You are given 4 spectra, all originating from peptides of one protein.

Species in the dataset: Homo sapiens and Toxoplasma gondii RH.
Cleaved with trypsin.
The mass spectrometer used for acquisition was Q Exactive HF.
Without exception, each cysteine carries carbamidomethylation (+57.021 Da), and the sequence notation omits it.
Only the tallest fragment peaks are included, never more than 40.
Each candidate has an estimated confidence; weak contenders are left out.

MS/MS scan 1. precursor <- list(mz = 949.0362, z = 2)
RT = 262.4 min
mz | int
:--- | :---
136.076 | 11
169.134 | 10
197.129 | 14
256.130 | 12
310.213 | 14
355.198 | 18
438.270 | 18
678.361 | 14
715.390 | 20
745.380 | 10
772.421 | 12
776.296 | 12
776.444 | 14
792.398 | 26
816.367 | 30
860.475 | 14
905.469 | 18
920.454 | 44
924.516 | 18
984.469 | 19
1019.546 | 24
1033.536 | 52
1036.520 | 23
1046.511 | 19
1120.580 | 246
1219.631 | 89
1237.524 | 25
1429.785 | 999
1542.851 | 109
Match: SAPVLPLVSQENFLNLR (high, 99%)
Matched peaks: 776.44 -> y6, 905.47 -> y7, 1033.54 -> y8, 1120.58 -> y9, 1219.63 -> y10, 1429.79 -> y12, 715.39 -> y12 2+, 1542.85 -> y13, 256.13 -> b3, 355.20 -> b4, 169.13 -> int(PV-CO), 197.13 -> int(PV), 310.21 -> int(PVL)

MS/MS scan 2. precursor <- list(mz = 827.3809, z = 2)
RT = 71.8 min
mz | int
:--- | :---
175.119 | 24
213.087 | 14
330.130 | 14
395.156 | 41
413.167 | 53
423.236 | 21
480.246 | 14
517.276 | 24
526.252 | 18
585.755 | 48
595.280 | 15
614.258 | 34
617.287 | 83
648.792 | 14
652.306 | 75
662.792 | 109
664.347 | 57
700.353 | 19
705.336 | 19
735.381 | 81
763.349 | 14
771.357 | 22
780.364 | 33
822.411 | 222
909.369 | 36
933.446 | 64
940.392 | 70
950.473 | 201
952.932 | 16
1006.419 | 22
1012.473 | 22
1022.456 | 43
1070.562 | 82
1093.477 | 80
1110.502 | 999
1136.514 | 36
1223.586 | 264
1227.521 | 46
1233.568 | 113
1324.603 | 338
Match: EAETICQSAFQVDR (high, 99%)
Matched peaks: 175.12 -> y1, 517.28 -> y4, 664.35 -> y5, 735.38 -> y6, 822.41 -> y7, 950.47 -> y8, 1110.50 -> y9, 1223.59 -> y10, 330.13 -> b3, 933.45 -> y8-NH3, 1093.48 -> y9-NH3, 413.17 -> b4-H2O, 526.25 -> b5-H2O

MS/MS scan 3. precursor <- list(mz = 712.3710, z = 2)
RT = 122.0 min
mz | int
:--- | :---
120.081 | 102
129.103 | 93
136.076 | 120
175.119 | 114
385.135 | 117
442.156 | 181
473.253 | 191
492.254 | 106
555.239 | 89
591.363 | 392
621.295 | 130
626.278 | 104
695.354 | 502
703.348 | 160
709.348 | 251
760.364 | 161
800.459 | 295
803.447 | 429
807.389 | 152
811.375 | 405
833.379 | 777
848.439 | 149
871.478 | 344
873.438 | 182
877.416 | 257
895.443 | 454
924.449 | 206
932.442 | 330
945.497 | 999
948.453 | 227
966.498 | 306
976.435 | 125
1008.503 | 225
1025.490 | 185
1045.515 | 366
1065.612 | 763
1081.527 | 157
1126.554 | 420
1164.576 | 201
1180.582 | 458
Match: SRDVYPDVLFGR (high, 99%)
Matched peaks: 175.12 -> y1, 591.36 -> y5, 803.45 -> y7, 966.50 -> y8, 1180.58 -> y10, 621.30 -> b5, 833.38 -> b7, 932.44 -> b8, 1045.52 -> b9, 703.35 -> precursor-H2O 2+, 120.08 -> imm(F), 136.08 -> imm(Y)

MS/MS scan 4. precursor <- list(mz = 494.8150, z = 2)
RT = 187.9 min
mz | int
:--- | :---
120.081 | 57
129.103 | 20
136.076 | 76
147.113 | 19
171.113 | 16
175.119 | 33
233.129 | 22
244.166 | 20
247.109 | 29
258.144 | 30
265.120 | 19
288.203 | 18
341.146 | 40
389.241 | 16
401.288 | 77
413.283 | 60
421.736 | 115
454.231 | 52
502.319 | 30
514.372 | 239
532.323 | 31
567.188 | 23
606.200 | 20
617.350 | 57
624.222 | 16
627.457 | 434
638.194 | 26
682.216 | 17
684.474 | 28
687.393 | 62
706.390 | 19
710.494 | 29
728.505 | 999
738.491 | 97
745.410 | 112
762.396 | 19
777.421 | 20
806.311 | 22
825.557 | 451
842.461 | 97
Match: YPTLLLLR (high, 99%)
Matched peaks: 175.12 -> y1, 288.20 -> y2, 401.29 -> y3, 514.37 -> y4, 627.46 -> y5, 728.51 -> y6, 825.56 -> y7, 413.28 -> y7 2+, 710.49 -> y6-H2O, 233.13 -> a2, 136.08 -> imm(Y)

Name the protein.
Thioredoxin domain protein (BN1205_075635, A0A0F7UZN1, Toxoplasma gondii).

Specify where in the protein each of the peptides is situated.
SRDVYPDVLFGR (205-216), EAETICQSAFQVDR (224-237), YPTLLLLR (238-245), SAPVLPLVSQENFLNLR (585-601).

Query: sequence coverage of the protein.
A total of 51 of 1014 residues (5%).